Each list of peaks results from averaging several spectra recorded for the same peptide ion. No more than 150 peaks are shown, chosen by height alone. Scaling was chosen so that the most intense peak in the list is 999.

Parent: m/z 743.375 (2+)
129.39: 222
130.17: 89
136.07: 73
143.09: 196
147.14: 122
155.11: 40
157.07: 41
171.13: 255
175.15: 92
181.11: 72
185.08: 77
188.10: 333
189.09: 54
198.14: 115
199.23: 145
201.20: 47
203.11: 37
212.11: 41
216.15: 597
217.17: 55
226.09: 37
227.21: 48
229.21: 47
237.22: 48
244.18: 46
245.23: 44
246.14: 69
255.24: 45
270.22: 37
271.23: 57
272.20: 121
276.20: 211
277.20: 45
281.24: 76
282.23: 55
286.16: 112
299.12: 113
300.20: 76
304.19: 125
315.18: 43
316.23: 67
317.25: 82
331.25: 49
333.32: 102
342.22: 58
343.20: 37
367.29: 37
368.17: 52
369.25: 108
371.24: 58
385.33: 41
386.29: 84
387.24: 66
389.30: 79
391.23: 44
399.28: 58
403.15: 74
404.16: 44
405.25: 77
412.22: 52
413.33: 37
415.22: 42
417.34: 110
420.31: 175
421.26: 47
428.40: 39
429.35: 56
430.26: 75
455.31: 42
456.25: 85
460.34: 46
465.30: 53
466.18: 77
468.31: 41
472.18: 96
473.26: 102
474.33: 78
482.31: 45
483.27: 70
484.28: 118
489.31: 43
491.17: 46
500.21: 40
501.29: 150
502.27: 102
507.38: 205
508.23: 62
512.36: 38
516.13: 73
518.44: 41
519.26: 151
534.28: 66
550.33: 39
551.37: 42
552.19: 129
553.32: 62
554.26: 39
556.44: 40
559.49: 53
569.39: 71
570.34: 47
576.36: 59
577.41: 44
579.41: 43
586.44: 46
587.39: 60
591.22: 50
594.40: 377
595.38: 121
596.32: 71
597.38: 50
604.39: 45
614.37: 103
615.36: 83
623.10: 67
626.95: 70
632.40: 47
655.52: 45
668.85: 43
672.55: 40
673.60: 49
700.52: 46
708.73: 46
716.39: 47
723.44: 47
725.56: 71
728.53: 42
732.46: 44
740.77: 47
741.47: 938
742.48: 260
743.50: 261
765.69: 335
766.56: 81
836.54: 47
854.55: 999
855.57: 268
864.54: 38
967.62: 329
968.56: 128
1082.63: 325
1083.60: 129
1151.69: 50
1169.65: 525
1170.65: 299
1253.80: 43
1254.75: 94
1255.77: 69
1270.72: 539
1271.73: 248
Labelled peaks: 147.14 [y1], 246.14 [y2], 333.32 [y3], 420.31 [y4], 507.38 [y5], 594.40 [y6], 854.55 [y8], 967.62 [y9], 484.28 [y9 2+], 1082.63 [y10], 1169.65 [y11], 1270.72 [y12], 216.15 [b2], 317.25 [b3], 519.26 [b5], 632.40 [b6], 229.21 [y2-NH3], 316.23 [y3-NH3], 489.31 [y5-H2O], 723.44 [y7-H2O], 836.54 [y8-H2O], 1151.69 [y11-H2O], 198.14 [b2-H2O], 199.23 [b2-NH3], 299.12 [b3-H2O], 386.29 [b4-H2O], 501.29 [b5-H2O], 614.37 [b6-H2O], 188.10 [a2], 604.39 [a6], 421.26 [y4 M+1], 508.23 [y5 M+1], 595.38 [y6 M+1], 855.57 [y8 M+1], 968.56 [y9 M+1], 1083.60 [y10 M+1], 1170.65 [y11 M+1], 1271.73 [y12 M+1]
Candidates, best first:
1. NTTSDIIFSSSSVK | 0.99
Molecular formula: C63H104N16O25; Intensity explained: 46%; Bond coverage: 11 of 13

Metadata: Material from Zea mays was analysed. MS/MS fragmentation: HCD. Fragment masses are of low resolution, good to about 0.5 m/z.